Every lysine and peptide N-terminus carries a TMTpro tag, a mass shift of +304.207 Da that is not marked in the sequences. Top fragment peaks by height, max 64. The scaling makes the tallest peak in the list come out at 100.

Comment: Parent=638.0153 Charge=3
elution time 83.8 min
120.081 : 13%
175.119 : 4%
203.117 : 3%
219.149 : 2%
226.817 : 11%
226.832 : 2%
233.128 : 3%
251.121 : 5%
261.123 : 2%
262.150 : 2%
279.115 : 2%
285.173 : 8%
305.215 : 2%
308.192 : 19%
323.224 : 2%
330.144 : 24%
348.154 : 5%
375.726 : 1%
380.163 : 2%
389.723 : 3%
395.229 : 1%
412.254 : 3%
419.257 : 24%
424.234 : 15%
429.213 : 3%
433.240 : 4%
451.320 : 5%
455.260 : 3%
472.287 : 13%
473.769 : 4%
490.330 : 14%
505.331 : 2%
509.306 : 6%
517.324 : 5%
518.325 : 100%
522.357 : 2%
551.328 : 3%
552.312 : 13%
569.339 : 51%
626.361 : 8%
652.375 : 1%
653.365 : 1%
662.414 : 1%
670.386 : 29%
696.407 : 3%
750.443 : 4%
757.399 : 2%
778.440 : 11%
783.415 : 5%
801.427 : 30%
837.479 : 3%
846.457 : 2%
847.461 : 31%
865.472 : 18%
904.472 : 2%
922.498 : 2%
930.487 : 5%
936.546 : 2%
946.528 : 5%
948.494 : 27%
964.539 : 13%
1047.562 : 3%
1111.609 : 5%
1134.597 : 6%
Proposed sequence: NVPYSVFMTPPLSR
Probability correct: 0.99
Other contenders: nothing close
Calculated mass: 1911.0249 Da; Precursor error: -0.4 ppm; Share of listed intensity explained: 82%; Residues the ladder does not order: P3-Y4, P11-L12
Ion assignments:
120.081 immonium F
175.119 y1
233.128 int. PY-CO
251.121 int. FM-CO
261.123 int. PY
262.150 y2
279.115 int. FM
285.173 y5²⁺
305.215 cleaved tag
330.144 int. PYS-H2O
348.154 int. PYS
380.163 int. FMT
395.229 int. PPLS
419.257 b1
455.260 y4-NH3
472.287 y4
490.330 a2
518.325 b2
551.328 y5-H2O
552.312 y5-NH3
569.339 y5
652.375 y6-H2O
653.365 y6-NH3
670.386 y6
750.443 a4
778.440 b4
783.415 y7-H2O
801.427 y7
837.479 a5
847.461 b5-H2O
865.472 b5
930.487 y8-H2O
936.546 a6
946.528 b6-H2O
948.494 y8
964.539 b6
1047.562 y9
1111.609 b7
1134.597 y10

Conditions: enzyme=trypsin. Mass spectrometer used: Orbitrap Fusion Lumos.